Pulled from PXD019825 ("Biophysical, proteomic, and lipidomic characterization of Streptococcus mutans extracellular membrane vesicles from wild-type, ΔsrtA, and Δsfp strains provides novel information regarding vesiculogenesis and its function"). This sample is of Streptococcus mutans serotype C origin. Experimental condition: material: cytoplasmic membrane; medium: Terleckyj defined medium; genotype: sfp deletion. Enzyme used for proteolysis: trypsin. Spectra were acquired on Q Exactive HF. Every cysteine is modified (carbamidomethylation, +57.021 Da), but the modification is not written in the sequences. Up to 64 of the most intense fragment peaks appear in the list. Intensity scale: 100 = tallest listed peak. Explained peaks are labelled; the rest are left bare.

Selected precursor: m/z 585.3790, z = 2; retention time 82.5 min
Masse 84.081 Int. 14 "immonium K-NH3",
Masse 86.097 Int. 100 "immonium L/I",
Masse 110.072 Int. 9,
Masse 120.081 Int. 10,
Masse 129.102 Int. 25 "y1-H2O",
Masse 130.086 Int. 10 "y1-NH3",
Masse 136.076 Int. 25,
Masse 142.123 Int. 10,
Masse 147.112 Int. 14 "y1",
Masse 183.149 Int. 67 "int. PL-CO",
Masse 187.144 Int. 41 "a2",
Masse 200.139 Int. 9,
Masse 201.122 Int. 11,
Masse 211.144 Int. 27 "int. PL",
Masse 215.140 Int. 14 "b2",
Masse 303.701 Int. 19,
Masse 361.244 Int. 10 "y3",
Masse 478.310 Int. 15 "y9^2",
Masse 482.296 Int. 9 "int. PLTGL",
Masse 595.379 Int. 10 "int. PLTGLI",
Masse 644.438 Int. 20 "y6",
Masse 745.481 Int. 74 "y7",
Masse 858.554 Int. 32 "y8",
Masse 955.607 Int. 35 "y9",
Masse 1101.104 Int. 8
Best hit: ITPLTGLILTK - 0.99
Formula: C55H100N12O15
Mass error: +0.3 ppm
Matched intensity: 84%
Bond coverage: 6 of 10
Source protein: Signal recognition particle receptor FtsY (ftsY, Q8CWX8)
Residues: 438-448
Order not fixed by the main ion series: I1-T2, G6-I8, L9-T10